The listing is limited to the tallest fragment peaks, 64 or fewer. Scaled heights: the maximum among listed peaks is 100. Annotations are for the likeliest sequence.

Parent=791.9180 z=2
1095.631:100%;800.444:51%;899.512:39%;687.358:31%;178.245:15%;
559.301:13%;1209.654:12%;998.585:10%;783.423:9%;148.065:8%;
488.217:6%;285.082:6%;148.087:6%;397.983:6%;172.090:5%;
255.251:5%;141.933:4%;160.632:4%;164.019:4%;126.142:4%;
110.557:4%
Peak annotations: b6 = 488.217, y4 = 559.301, y5 = 687.358, y6-17 = 783.423, y6 = 800.444, y7 = 899.512, y8 = 998.585, y9 = 1095.631, y10 = 1209.654
Interpretation: ATGGSNPVVIQQQQR - 0.99
Mods: none
Calculated mass: 1581.8223 Da
Precursor error: -0.5 ppm
Intensity explained: 79%
Bonds covered: 7 of 14
Measured neutral mass: 1581.821 Da

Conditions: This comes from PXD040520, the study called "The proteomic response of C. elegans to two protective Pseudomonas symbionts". The sample material stems from Caenorhabditis elegans. Sample details: material: whole body; genotype: wild type; treatment: Pseudomonas lurida MYb11; time: 12 h post L4 (young adult); medium: peptone-free medium plates. The proteins underwent trypsin digestion. Recorded with HCD fragmentation (instrument: Orbitrap Fusion Lumos).